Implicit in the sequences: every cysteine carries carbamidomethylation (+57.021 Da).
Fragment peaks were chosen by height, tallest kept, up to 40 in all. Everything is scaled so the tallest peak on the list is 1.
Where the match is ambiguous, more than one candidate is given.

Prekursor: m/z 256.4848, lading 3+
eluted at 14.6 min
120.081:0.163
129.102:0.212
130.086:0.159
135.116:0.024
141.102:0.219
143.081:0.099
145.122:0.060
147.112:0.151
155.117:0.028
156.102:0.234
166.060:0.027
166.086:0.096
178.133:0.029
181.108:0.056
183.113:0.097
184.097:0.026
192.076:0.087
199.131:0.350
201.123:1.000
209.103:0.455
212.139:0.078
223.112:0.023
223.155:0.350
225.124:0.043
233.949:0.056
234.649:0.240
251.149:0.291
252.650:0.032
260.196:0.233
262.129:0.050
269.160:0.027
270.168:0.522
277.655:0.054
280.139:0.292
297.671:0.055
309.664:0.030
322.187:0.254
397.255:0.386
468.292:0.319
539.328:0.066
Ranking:
- DIAAHIK (0.98)
Modifications: none; Mass error: -1.5 ppm; Matched intensity: 78%; Cleavages seen: 5 of 6; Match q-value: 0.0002; From protein: Dynein light chain 1, cytoplasmic (DYNLL1, P63167); Protein's organism: Homo sapiens; Precursor neutral mass: 766.433 Da; Order not fixed by the main ion series: D1-I2
Ions assigned: 147.112: y1; 260.196: y2; 397.255: y3; 199.131: y3^2; 468.292: y4; 234.649: y4^2; 539.328: y5; 270.168: y5^2; 129.102: y1-H2O; 130.086: y1-NH3; 201.123: a2; 143.081: int(AA); 181.108: int(AH-CO); 209.103: int(AH); 223.155: int(HI-CO); 251.149: int(HI); 280.139: int(AAH); 322.187: int(AHI)

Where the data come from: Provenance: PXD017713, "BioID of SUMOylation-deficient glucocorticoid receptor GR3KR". The origin of the sample is Homo sapiens. The sample: strain: Flp-In 293 T-REx; material: cells; genotype: BirA*-GR3KR SUMOylation-deficient glucocorticoid receptor (K277,293,703R), tetracycline-inducible; treatment: dexamethasone; time: 6 h; extract: Strep-Tactin biotin pull-down. The proteins had been digested by trypsin. Fragmentation by HCD; spectra measured on LTQ Orbitrap Elite.